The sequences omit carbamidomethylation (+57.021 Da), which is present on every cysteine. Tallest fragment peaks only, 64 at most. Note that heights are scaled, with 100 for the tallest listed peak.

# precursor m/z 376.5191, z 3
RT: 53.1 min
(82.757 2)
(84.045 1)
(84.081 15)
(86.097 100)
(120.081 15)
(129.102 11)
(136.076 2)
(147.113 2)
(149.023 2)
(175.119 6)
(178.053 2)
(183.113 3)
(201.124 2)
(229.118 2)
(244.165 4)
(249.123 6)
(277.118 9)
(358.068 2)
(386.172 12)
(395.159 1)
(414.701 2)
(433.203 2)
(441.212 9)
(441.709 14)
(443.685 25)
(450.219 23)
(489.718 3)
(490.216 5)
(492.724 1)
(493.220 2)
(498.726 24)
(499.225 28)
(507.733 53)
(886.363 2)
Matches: {"LKDMNYSEK": "40%", "LKDICSM[Dioxidation]TK": "15%"}
Different peptides fit this precursor.
Measured neutral mass: 1126.535 Da
Fragment annotation (first sequence):
147.113  y1
386.172  y6++
886.363  y7
443.685  y7++
507.733  y8++
129.102  y1-H2O
498.726  y8-H2O++
499.225  y8-NH3++
84.045  imm. E-H2O
84.081  imm. K-NH3
86.097  imm. L/I
136.076  imm. Y

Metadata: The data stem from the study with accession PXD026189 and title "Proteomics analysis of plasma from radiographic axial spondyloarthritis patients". The analysed material came from Homo sapiens. The sample: material: depleted plasma; treatment: adalimumab; clinical group: axial spondyloarthritis, non-responder. Cleavage enzyme: trypsin. MS instrument: Q Exactive HF.